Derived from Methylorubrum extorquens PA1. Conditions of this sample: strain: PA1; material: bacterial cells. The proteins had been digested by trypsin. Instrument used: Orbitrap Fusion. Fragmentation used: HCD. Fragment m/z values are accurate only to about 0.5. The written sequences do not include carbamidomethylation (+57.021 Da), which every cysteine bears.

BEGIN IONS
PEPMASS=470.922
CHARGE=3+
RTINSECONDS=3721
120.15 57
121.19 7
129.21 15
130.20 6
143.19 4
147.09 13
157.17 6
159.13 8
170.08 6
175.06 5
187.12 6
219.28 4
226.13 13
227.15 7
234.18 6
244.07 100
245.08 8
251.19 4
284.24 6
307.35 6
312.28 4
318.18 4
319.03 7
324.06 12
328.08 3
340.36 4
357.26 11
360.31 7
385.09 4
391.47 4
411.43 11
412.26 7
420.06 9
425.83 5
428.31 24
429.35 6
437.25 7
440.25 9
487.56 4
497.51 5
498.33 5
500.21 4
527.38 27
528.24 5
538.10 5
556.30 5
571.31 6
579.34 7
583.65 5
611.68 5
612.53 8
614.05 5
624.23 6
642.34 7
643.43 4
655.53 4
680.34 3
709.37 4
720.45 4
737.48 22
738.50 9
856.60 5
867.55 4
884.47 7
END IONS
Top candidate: WHIENGFVAIPK
How sure: 99%
Modified residues: none | Molecular formula: C68H99N17O16 | Calculated mass: 1409.7456 Da | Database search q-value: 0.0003 | Residues whose order the peaks leave open: W1-H2, E4-N5
Assignments:
* 120.15 = imm(F)
* 129.21 = y1-H2O
* 147.09 = y1
* 159.13 = imm(W)
* 226.13 = y2-H2O
* 244.07 = y2
* 324.06 = b2
* 357.26 = y3
* 428.31 = y4
* 429.35 = y4 iso1
* 437.25 = b3
* 527.38 = y5
* 528.24 = y5 iso1
* 680.34 = b5
* 737.48 = b6
* 738.50 = b6 iso1
* 884.47 = b7